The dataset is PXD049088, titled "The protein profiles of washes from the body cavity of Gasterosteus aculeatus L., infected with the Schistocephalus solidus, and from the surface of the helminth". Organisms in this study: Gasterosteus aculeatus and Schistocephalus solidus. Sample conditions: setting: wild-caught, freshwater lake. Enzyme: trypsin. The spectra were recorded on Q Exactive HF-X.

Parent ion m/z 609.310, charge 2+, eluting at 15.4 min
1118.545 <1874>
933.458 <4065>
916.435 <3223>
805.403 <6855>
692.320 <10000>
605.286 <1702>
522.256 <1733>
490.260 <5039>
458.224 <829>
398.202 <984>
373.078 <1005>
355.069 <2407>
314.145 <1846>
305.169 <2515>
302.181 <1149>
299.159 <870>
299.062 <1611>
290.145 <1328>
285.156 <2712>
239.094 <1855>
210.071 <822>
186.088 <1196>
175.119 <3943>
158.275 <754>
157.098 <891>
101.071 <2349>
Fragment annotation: 175.119 y1 +R, 290.145 y2 +D, 490.260 y4 +SI, 605.286 y5 +D, 692.320 y6 +S, 805.403 y7 +L, 933.458 y8 +Q, 1118.545 y10 +GQ, 157.098 b2 +VG, 285.156 b3 +Q, 916.435 y8-NH3, 458.224 y8-H2O²⁺, 522.256 y9-H2O²⁺, 186.088 internal-GQ, 314.145 internal-GQQ, 101.071 imm Q
Top candidate: VGQQLSDSIDR (99%)
Modified residues: none
Elemental formula: C49H84N16O20
Bond coverage: 9 of 10
Organism: Gasterosteus aculeatus
Precursor neutral mass: 1216.605 Da
Cleavage: one end was not made by the enzyme